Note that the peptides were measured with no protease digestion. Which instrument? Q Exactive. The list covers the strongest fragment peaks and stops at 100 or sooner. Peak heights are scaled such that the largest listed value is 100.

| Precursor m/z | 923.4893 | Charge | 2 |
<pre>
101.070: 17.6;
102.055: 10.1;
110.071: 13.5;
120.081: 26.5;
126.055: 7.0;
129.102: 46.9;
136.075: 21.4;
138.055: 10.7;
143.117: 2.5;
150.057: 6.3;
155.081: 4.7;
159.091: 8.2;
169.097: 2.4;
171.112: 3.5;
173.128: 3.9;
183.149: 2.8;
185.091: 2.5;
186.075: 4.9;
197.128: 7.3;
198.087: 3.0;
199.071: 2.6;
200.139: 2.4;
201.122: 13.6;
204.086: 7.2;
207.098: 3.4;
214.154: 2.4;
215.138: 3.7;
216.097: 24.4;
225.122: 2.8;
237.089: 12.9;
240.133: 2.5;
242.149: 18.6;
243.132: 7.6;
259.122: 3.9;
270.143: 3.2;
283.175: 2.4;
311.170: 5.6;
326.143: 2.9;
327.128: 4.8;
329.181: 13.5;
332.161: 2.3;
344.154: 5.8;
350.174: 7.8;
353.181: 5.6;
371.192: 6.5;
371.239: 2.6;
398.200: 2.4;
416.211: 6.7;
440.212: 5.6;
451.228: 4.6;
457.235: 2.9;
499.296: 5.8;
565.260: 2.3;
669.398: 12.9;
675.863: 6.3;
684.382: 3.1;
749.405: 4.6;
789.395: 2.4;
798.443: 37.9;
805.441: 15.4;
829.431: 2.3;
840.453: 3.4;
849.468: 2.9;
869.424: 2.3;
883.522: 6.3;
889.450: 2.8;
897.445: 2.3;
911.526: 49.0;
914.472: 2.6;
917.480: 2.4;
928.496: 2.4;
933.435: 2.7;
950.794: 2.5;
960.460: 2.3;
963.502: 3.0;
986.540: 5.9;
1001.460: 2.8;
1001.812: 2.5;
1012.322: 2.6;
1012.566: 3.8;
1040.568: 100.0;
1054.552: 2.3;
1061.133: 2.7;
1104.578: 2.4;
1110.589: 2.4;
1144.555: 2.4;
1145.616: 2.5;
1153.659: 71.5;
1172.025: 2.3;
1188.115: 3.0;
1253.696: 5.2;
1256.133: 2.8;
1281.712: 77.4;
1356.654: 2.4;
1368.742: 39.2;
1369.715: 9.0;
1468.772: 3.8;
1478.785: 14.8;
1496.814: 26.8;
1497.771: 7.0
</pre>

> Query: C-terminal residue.
Methionine [M].

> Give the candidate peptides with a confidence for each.
RTLQGLEIELQSQLSM, probability 99%

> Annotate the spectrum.
101.07 = Imm-Q, 102.06 = Imm-E, 143.12 = int GL-CO, 150.06 = y1, 171.11 = int GL, 173.13 = int LS-CO, 197.13 = int TL-H2O, 198.09 = int QS-H2O, 201.12 = int LS, 214.15 = int LQ-CO, 215.14 = int TL, 216.10 = int QS, 225.12 = int LE-H2O, 237.09 = y2, 242.15 = int LQ, 243.13 = int LE, 311.17 = int LQS-H2O, 326.14 = int QSQ-H2O, 329.18 = int LQS, 332.16 = y3-H2O, 344.15 = int QSQ, 350.17 = y3, 353.18 = int ELQ-H2O, 371.19 = int ELQ, 371.24 = b3, 416.21 = int SQLS, 457.24 = int LQSQ, 499.30 = b4, 565.26 = y5, 669.40 = b6, 675.86 = b12-H2O++, 798.44 = b7, 805.44 = b14++, 840.45 = b15-NH3++, 911.53 = b8, 1040.57 = b9, 1153.66 = b10, 1281.71 = b11, 1368.74 = b12, 1478.79 = b13-H2O

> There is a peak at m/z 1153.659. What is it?
The ion at m/z 1153.659 is b10, corresponding to the first 10 residues (RTLQGLEIEL), charge 1+.